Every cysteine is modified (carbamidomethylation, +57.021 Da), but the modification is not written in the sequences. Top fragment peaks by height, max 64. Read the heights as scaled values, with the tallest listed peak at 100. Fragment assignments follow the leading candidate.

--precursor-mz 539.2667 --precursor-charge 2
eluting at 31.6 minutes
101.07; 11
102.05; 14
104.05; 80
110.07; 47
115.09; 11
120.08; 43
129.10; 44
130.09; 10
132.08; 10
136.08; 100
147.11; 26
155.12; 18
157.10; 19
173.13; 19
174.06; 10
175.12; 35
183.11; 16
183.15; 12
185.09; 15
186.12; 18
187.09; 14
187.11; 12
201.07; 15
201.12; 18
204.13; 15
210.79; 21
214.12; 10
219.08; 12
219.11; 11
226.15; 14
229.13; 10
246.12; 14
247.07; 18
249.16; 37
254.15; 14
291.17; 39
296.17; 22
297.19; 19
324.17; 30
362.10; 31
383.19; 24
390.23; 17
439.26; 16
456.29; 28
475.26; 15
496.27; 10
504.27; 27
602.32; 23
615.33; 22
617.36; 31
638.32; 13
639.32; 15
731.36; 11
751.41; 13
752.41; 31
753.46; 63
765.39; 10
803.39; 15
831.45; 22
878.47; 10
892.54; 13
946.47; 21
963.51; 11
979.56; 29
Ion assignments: y1 at 147.11 | y2 at 204.13 | y3 at 291.17 | y4 at 390.23 | y5 at 504.27 | y6 at 617.36 | y8 at 831.45 | y9 at 946.47 | b2 at 247.07 | b3 at 362.10 | y1-H2O at 129.10 | y1-NH3 at 130.09 | y2-H2O at 186.12 | y2-NH3 at 187.11 | a2 at 219.08 | M immonium at 104.05
Candidate: MDDVINVSGK
P(correct): 0.99
Alternative assignments: none
Calculated mass: 1076.5172 Da
Precursor mass error: +1.5 ppm
Explained intensity: 30%
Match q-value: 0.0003
Protein match: Acetyl-coenzyme A synthetase (LOC116287700, A0A6P8H1G6)
Position in protein: 534-543
Measured neutral mass: 1076.519 Da
Residues whose order the peaks leave open: none

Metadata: The sample analysed here came from Actinia fragacea. Digestion of the proteins employed trypsin. Acquisition instrument: Q Exactive HF.